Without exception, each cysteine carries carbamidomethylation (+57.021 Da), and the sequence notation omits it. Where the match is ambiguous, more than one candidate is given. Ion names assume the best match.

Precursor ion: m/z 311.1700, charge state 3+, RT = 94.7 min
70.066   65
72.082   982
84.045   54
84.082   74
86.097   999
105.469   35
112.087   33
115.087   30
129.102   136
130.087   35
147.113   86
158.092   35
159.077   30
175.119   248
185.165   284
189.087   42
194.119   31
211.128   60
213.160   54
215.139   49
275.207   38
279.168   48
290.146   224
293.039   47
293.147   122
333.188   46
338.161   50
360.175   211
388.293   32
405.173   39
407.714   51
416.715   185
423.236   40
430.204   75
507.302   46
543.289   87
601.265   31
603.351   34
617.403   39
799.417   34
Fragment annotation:
m/z 175.119: y1 +R
m/z 290.146: y2 +D
m/z 405.173: y3 +N[Deamidated]
m/z 360.175: y6²⁺ +TGR
m/z 416.715: y7²⁺ +L
m/z 213.160: b2 +VL
m/z 158.092: y1-NH3
m/z 601.265: y5-NH3
m/z 407.714: y7-H2O²⁺
m/z 185.165: a2
m/z 159.077: internal TG
m/z 215.139: internal LT
m/z 430.204: internal TGRN[Deamidated]
m/z 72.082: V immonium
m/z 86.097: L/I immonium
m/z 112.087: R-NH3 immonium
Likeliest peptide: VLTGRN[Deamidated]DR
Confidence: 0.99
Modifications: deamidation on N6
Calculated monoisotopic mass: 930.4883 Da
Precursor error: -0.1 ppm
Intensity explained: 73%
Backbone bonds with an ion: 5 of 7
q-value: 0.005
Protein: Matrilin-3 (MATN3, A0A2B4SV97)
Residues: 187-194
Species: Stylophora pistillata
Neutral mass: 930.488 Da

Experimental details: organism=Stylophora pistillata. Conditions of this sample: material: skeleton organic matrix; extract: water-insoluble organic matrix (ISOM). Proteolysis: trypsin. Spectra were acquired on Orbitrap Fusion Lumos.